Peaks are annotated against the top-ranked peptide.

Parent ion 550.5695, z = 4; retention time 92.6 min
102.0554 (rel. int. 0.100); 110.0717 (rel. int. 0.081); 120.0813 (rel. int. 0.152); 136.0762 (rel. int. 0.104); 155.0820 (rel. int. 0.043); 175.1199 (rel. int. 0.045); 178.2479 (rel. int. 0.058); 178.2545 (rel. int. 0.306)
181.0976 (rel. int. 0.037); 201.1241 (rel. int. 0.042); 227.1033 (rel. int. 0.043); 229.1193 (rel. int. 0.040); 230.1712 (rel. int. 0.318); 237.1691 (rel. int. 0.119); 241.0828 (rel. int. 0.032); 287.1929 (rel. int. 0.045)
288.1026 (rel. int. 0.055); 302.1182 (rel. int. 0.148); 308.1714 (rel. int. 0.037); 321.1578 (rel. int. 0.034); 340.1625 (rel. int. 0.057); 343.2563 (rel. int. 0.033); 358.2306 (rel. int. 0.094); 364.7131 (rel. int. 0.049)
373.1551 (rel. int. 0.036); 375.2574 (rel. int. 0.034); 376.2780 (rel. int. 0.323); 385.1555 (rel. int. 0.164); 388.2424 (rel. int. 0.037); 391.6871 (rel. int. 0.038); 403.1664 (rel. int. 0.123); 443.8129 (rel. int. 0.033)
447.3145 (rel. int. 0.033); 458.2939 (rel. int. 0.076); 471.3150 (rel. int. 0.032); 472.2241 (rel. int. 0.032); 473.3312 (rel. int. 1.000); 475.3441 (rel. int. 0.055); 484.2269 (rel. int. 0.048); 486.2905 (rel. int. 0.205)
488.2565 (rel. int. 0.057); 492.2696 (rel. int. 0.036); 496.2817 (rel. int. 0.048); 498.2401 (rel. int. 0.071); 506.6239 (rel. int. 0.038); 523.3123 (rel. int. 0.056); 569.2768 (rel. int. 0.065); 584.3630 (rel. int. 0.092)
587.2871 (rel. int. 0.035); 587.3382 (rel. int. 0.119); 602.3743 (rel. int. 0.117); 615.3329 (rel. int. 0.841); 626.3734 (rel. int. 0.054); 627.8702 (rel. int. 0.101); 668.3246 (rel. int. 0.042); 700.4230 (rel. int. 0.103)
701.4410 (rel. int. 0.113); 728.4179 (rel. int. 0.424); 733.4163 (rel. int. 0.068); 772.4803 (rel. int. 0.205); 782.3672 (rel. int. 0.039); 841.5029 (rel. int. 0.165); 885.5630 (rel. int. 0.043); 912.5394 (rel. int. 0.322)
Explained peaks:
- y1, 376.2780
- y2, 473.3312
- y2 2+, 237.1691
- y3, 602.3743
- y4, 701.4410
- y5, 772.4803
- y6, 885.5630
- b1, 287.1929
- b2, 358.2306
- b3, 486.2905
- b4, 615.3329
- b5, 728.4179
- b6, 841.5029
- b7, 912.5394
- y3-H2O, 584.3630
- a3, 458.2939
- a4, 587.3382
- a5, 700.4230
- internal PG, 155.0820
- internal VE-CO, 201.1241
- internal EP, 227.1033
- internal VE, 229.1193
- internal PGM[Oxidation], 302.1182
- internal APGM[Oxidation], 373.1551
- internal PGM[Oxidation]T, 403.1664
- internal PGM[Oxidation]TIA, 587.2871
- immonium E, 102.0554
- tag ion, 230.1712
Suggested sequence: [TMT6plex]-GAQEILAPGM[Oxidation]TIAVEPK[TMT6plex]
Confidence in the match: 99%
Monoisotopic mass: 2198.2386 Da; Mass error: +4.7 ppm; Backbone bonds with an ion: 13 of 16; From protein: Peptidase M24 (Dhaf_2855, B8FXF9)

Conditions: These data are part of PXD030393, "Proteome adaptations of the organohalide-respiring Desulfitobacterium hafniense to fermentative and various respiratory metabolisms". Taxon: Desulfitobacterium hafniense DCB-2. Sample details: strain: DCB-2; material: cells; extract: OFF-Gel peptide fraction; fraction: 02. The protease used was trypsin. Tandem mass spectra were obtained on Orbitrap Fusion Lumos by means of HCD fragmentation.